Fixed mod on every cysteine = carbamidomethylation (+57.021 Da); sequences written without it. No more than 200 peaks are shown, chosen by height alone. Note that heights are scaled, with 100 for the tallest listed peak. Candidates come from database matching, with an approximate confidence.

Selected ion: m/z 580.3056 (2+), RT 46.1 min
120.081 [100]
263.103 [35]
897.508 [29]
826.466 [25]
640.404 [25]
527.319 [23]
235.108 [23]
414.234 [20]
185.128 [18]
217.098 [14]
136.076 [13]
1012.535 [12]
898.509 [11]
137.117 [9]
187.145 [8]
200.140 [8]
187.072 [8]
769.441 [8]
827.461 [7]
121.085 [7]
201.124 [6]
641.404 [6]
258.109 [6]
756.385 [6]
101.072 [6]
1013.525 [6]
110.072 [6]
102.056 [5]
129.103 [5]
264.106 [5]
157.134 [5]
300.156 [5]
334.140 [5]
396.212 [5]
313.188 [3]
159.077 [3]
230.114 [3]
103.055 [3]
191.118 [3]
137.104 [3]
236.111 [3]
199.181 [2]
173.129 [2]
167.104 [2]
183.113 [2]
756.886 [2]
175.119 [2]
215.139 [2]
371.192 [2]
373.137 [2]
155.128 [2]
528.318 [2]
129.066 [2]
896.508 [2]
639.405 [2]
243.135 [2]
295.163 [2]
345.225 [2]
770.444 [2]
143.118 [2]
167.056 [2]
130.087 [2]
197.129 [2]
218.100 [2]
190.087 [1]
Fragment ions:
| m/z | ion |
|---|---|
| 101.07 | immonium Q |
| 102.06 | immonium E |
| 120.08 | immonium F |
| 121.09 | immonium F+i |
| 129.07 | int. AG |
| 159.08 | int. DA-CO |
| 185.13 | y1 |
| 187.07 | int. DA |
| 187.15 | int. IT-CO |
| 197.13 | int. IT-H2O |
| 215.14 | int. IT |
| 230.11 | int. TQ |
| 235.11 | a2 |
| 236.11 | a2+i |
| 243.14 | int. EL |
| 258.11 | int. AGE |
| 263.10 | b2 |
| 264.11 | b2+i |
| 300.16 | int. GEL |
| 313.19 | y2 |
| 334.14 | b3 |
| 371.19 | int. AGEL |
| 373.14 | int. DAGE |
| 414.23 | y3 |
| 527.32 | y4 |
| 528.32 | y4+i |
| 640.40 | y5 |
| 641.40 | y5+i |
| 769.44 | y6 |
| 770.44 | y6+i |
| 826.47 | y7 |
| 897.51 | y8 |
| 898.51 | y8+i |
| 1012.54 | y9 |
Likeliest peptide: FDAGELITQR(+10) (high)
Matched intensity: 76%
From protein: Prohibitin 1 (PHB1, P35232)
Protein positions: 134-143
Observed mass: 1158.597 Da

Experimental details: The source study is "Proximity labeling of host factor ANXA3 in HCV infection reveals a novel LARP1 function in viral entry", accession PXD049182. SILAC-labeled Huh7.5 cells, biotin labeling, streptavidin pull-down of mixed light/heavy lysates, SDS-PAGE and in-gel trypsin digestion; nanoAcquity C18 60 min gradient, Q Exactive DDA top15 HCD. Sample details: organism: Homo sapiens; hepatitis C virus; strain: Huh7.5; material: cell lysate streptavidin pull-down; extract: biotinylated proteins, streptavidin enrichment, in-gel trypsin digest. The sample was digested using trypsin. Acquisition details: instrument Q Exactive, fragmentation HCD.